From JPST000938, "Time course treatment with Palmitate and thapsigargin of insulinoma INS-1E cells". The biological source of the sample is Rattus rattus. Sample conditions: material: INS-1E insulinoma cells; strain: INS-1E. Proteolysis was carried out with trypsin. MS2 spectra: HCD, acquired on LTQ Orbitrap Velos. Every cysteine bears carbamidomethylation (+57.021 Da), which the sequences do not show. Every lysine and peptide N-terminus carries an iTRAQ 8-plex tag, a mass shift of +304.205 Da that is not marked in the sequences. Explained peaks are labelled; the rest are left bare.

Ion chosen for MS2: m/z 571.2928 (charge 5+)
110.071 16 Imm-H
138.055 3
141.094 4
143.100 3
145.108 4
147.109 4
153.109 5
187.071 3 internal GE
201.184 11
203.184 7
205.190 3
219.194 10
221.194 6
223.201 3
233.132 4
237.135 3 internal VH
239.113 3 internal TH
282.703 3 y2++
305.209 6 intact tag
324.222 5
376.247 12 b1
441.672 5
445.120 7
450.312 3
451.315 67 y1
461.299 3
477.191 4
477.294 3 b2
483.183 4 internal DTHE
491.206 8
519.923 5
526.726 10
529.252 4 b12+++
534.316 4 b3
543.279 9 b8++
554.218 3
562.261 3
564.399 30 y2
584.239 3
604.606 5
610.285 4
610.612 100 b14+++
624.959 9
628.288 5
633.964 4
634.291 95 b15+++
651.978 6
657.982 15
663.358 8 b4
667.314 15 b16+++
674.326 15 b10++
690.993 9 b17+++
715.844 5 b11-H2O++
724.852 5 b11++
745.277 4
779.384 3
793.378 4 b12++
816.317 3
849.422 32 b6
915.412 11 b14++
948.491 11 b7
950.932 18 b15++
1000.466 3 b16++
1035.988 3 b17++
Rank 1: ATGEADVHFDTHEDAVAAM[+15.9949]LK
Posterior probability: 0.99
Error: +0.2 ppm
Matched intensity: 73%
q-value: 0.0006
Source protein: G-rich sequence factor 1 (Grsf1, A0A8I6G4I5)
Position in protein: 584-604
Precursor neutral mass: 2851.428 Da